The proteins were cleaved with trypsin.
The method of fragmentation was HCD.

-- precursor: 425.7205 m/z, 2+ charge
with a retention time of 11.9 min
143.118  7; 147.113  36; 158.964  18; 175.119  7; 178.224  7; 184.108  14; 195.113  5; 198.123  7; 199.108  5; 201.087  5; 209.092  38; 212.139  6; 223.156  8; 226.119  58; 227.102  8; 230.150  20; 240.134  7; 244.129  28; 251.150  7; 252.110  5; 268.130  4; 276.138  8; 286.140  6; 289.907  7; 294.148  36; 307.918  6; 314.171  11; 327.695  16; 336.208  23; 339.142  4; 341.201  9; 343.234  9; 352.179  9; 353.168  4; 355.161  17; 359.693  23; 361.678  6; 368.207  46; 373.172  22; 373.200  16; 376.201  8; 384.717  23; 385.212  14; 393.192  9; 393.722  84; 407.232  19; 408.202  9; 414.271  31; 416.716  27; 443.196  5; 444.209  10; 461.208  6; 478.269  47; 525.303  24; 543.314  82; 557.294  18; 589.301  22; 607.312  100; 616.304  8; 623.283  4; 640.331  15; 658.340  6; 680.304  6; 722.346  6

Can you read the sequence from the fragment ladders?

Precursor: m/z 425.7205; charge: 2+; neutral mass: 849.426 Da.

Starting from water plus a proton (19.018), the y series reads from the C-terminus:
y1 147.113: +128.095 = K
y2 294.148: +147.035 = M(+15.99)
y3 407.232: +113.084 = L/I
y4 478.269: +71.037 = A
y5 607.312: +129.043 = E
Whole peptide (MH+) minus the last y ion: 243.12 = maybe D + K, or R + S; order not shown

b-ion series, N-terminus onward, starting at 1.007 (a proton):
b2 244.129: +243.122 = maybe D + K, or R + S; order not shown
b3 373.172: +129.043 = E
b4 444.209: +71.037 = A
b5 557.294: +113.085 = L/I
The gap from the last b ion to the whole peptide (MH+, less water) is 275.13, which corresponds to maybe F + Q, or K + M(+15.99); order not shown

The steps fix (243.122 Da)EALM[Oxidation]K, where a mass stands for residues that they leave open. Any L could be I.

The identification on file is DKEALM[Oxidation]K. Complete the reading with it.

243.122: DK, 243.122 by calculation
Peptide mass: 849.427 Da (calculated).

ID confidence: secure
Fragment matches:
147.113 y1
201.087 internal EA
226.119 b2-H2O
227.102 b2-NH3
230.150 y2-CH4SO
244.129 b2
276.138 y2-H2O
294.148 y2
314.171 internal EAL
336.208 y6-CH4SO^2
343.234 y3-CH4SO
355.161 b3-H2O
359.693 y6-NH3^2
368.207 y6^2
373.172 b3
393.722 parent-CH4SO^2
407.232 y3
414.271 y4-CH4SO
416.716 parent-H2O^2
444.209 b4
461.208 internal EALM[Oxidation]
478.269 y4
543.314 y5-CH4SO
557.294 b5
589.301 y5-H2O
607.312 y5
640.331 b6-CH4SO